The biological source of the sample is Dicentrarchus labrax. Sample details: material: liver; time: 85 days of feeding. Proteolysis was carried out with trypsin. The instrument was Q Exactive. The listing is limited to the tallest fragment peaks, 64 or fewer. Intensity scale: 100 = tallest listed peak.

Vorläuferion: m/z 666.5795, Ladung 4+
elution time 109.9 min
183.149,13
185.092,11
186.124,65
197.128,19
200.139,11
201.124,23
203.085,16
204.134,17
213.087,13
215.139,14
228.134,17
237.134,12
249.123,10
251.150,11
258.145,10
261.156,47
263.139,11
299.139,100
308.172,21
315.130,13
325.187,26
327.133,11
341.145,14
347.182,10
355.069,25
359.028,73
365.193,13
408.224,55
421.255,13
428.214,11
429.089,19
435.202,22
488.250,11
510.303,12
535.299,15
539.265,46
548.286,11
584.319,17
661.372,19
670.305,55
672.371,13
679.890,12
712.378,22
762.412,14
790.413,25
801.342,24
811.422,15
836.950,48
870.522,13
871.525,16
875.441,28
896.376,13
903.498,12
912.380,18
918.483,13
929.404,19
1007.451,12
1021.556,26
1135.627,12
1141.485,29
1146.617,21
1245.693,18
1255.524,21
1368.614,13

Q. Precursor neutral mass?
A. 2662.289 Da, i.e. (m/z − 1.00728) × 4.

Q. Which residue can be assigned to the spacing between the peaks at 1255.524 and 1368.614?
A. For a gap of 113.090, the match is leucine or isoleucine (L/I), with residue mass 113.084.

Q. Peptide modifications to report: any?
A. Negative.

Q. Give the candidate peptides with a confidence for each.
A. {"AMGKPVQYIAVHINPDQMMMFGGK": "99%"}

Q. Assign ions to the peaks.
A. 204.134 y2; 261.156 y3; 408.224 y4; 539.265 y5; 670.305 y6; 801.342 y7; 929.404 y8; 1141.485 y10; 1255.524 y11; 1368.614 y12; 203.085 b2; 584.319 b6; 712.378 b7; 875.441 b8; 186.124 y2-H2O; 912.380 y8-NH3; 308.172 AVH internal; 325.187 PVQ internal; 327.133 NPD internal; 341.145 PDQ internal; 365.193 HIN internal; 421.255 IAVH internal; 488.250 PVQY internal; 672.371 PVQYIA internal